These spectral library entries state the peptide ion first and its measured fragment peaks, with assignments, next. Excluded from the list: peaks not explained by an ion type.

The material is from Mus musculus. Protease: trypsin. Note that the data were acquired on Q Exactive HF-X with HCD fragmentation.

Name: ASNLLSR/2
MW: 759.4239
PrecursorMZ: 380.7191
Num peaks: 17
86.0969 78 immonium L/I
87.0558 61 immonium N
112.0874 13 immonium R-NH3
131.0815 61 a2
141.0658 25 b2-H2O
159.0762 67 b2
175.1191 51 y1
235.6576 12 y4-H2O 2+
245.1238 15 a3
255.1083 11 b3-H2O
262.1509 64 y2
273.1185 23 b3
358.2094 11 y3-NH3
375.2350 100 y3
488.3199 46 y4
585.3323 12 y5-NH3
602.3603 43 y5
Estimated confidence: very high